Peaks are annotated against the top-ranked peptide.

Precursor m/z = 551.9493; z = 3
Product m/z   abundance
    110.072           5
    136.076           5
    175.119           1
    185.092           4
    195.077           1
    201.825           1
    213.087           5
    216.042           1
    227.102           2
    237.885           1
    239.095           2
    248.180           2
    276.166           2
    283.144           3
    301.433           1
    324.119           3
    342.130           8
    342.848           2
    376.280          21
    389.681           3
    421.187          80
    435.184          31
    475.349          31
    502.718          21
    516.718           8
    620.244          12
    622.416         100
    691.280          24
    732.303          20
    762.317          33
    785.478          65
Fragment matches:
y1	376.280
y2	475.349
y3	622.416
y4	785.478
b3	732.303
b4^2	435.184
b5^2	516.718
immonium H	110.072
immonium Y	136.076
immonium Y(ph)	216.042
Ranking: {"[+229.1629]-VY[+79.9663]C[+57.0215]HYFVK[+229.1629]": "98%"}
PTMs: a TMT 6/10/11-plex tag on the N-terminus, phosphorylation on Y2, carbamidomethylation on C3 and a TMT 6/10/11-plex tag on K8
Precursor mass error: +4.2 ppm
Backbone bonds with an ion: 5 of 7
Source protein: Large ribosomal subunit protein uL22m (MRPL22, Q9NWU5)
Position in protein: 164-171
Species: Homo sapiens
Neutral mass: 1652.826 Da
Residues whose order the peaks leave open: V1-C3

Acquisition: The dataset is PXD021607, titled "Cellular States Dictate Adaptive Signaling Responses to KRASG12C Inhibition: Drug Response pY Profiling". The origin of the sample is Homo sapiens. Cells lysed in denaturing buffer, reduced/alkylated, trypsin digested, desalted; anti-phosphotyrosine (pY-1000) immunoprecipitation, TMT labelling, IMAC enrichment; nanoLC-MS/MS on Q Exactive HF-X with TMT quantification. Proteins were subjected to digestion with trypsin.